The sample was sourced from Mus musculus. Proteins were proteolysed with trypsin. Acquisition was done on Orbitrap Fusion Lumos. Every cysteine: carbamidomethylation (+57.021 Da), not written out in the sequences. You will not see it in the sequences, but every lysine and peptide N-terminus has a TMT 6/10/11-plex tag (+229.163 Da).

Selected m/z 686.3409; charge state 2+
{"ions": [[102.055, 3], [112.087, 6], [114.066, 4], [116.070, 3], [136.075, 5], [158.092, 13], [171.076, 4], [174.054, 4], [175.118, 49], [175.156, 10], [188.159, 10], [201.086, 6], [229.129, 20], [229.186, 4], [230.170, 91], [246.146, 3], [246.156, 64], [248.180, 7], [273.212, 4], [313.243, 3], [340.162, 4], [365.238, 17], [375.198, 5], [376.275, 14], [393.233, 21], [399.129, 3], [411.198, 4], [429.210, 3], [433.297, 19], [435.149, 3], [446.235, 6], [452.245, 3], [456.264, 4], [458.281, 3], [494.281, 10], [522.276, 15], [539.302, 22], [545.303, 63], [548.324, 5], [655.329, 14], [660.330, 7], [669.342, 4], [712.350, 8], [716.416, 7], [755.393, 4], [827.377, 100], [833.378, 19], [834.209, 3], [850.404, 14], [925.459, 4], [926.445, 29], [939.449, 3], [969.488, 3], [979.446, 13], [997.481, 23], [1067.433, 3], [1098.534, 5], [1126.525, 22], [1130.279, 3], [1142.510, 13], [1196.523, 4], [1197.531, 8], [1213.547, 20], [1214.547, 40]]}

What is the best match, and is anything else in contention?
#1 YEW[Trp->Kynurenin]DVAEAR (confidence 90%)

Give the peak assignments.
E immonium at 102.055, R-NH3 immonium at 112.087, Y immonium at 136.075, y1-NH3+ at 158.092, y1+ at 175.118, internal AE at 201.086, y2-NH3+ at 229.129, cleaved tag at 230.170, y2+ at 246.156, a1+ at 365.238, y3+ at 375.198, b1+ at 393.233, y4-NH3+ at 429.210, internal EW[Trp->Kynurenin]D at 435.149, y4+ at 446.235, a2+ at 494.281, b2+ at 522.276, y5+ at 545.303, y6+ at 660.330, b3+ at 712.350, b4+ at 827.377, y7-NH3+ at 833.378, y7+ at 850.404, b5+ at 926.445, a6+ at 969.488, y8+ at 979.446, b6+ at 997.481, a7+ at 1098.534, b7+ at 1126.525

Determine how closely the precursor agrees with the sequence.
Since the calculated m/z is 686.3407, the error works out to +0.2 ppm.

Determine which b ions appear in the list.
b1, b2, b3, b4, b5, b6 and b7.

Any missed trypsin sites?
Zero missed sites.